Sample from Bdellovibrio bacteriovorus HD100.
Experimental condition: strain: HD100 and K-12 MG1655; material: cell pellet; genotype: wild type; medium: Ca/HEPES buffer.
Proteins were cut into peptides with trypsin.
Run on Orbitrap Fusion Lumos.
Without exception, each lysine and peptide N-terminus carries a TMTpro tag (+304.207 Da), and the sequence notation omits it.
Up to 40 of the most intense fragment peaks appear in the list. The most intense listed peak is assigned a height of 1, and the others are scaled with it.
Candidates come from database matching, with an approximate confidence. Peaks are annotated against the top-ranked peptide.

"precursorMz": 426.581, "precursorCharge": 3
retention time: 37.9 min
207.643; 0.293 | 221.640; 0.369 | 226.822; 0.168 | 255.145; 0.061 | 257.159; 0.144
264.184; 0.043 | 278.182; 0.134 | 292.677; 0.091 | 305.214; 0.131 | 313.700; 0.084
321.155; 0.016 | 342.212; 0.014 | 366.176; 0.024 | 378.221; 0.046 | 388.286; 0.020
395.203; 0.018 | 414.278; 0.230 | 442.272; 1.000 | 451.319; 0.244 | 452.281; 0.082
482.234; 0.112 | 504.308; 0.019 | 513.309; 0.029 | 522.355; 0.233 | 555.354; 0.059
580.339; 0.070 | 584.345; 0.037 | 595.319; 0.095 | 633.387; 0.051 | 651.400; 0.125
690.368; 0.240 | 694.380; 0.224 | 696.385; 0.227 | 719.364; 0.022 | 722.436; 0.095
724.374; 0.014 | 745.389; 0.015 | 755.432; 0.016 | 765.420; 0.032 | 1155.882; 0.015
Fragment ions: y(3) +GYR 395.20; y(4) +S 482.23; y(5) +I 595.32; y(6) +V 694.38; y(7) +A 765.42; b(1) +H 442.27; b(1)²⁺ 221.64; b(2) +A 513.31; b(2)²⁺ 257.16; b(3) +A 584.35; b(3)²⁺ 292.68; b(4)²⁺ +V 342.21; y(2)-NH3 321.16; a(1) 414.28; cleaved tag 305.21
Assignment: HAAVISGYR, high, 99%
Modified residues: only the fixed ones
Formula: C51[13C]7H93N15[15N]2O15
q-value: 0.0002
Source protein: Peptidase C1A papain C-terminal domain-containing protein (Bd3474, Q6MHR6)
Location: 299-307
Taxon: Bdellovibrio bacteriovorus
Order not shown by the fragments: G7-R9